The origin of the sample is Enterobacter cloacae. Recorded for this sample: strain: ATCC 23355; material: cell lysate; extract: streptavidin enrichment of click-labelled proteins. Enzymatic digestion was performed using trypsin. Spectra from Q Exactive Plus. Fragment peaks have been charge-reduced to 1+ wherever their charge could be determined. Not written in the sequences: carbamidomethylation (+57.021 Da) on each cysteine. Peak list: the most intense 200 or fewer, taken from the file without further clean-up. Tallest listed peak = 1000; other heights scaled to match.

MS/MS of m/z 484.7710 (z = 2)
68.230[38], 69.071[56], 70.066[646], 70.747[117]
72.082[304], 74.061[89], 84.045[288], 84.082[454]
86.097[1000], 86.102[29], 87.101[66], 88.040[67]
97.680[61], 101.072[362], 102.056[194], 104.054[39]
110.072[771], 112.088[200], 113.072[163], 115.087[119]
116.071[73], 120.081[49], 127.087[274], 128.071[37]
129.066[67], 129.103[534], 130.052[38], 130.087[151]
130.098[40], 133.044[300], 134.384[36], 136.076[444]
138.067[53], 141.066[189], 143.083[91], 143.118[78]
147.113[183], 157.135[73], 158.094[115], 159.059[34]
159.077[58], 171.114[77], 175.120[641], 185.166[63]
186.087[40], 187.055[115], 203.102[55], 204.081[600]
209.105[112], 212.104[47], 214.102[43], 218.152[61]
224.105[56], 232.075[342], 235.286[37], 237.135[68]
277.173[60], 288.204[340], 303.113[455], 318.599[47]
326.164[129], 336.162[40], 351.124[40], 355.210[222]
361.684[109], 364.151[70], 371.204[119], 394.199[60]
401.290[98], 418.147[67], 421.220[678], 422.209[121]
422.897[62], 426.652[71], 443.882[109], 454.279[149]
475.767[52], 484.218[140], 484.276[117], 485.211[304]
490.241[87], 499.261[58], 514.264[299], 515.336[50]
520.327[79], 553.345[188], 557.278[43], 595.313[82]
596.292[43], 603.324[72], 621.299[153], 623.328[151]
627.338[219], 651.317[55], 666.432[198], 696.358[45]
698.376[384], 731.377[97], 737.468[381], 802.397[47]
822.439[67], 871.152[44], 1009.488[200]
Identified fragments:
72.082 imm(V)
84.082 imm(K-NH3)
86.097 imm(L/I)
87.101 imm(L/I)+i
110.072 imm(H)
129.103 y1-H2O
130.087 y1-NH3
133.044 a1
147.113 y1
204.081 a2
218.152 y2
232.075 b2
303.113 b3
355.210 y3
454.279 y4
475.767 precursor-H2O^2
553.345 y5
666.432 y6
737.468 y7
822.439 b8
Top candidate: CAALVVHAK
Assignment confidence: 99%
Mass error: +0.1 ppm
Intensity explained: 38%
Bonds covered: 7 of 8
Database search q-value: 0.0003
Neutral mass: 967.527 Da
Order not shown by the fragments: C1-A2